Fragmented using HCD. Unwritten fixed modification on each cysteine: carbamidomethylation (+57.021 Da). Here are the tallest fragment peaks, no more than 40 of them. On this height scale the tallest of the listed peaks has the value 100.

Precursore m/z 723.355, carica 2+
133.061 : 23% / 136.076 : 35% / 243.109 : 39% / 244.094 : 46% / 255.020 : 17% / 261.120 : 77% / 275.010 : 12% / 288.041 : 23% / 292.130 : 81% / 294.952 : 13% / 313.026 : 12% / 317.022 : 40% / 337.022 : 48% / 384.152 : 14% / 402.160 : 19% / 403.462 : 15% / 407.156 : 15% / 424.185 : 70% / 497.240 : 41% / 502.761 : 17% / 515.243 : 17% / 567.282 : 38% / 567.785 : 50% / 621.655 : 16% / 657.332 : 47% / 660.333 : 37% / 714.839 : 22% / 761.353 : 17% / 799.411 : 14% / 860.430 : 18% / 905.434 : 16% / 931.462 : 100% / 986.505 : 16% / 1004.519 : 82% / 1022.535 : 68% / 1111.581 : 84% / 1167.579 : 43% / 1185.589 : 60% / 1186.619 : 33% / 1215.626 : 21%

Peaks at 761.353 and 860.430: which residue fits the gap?
For a gap of 99.077, the match is valine (V), with residue mass 99.068.

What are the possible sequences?
ETGNIAVHTVYQN (prob. 0.99)

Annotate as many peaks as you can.
931.462 y8; 1004.519 b10-H2O; 292.130 int(YQ); 261.120 y2; 424.185 y3; 1022.535 b10; 1185.589 b11; 657.332 b12²⁺; 244.094 y2-NH3; 1167.579 b11-H2O; 497.240 b5-H2O; 243.109 y2-H2O; 136.076 Y immonium; 133.061 y1; 714.839 p-NH3²⁺; 1215.626 y11; 402.160 b4; 860.430 y7; 515.243 b5; 761.353 y6; 502.761 b10-H2O²⁺; 905.434 b9-H2O; 407.156 y3-NH3; 384.152 b4-H2O

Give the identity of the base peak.
Identity of m/z 931.462: y8 - the last 8 residues (AVHTVYQN), charge 1+.

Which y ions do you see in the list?
y1, y2, y3, y6, y7, y8 and y11.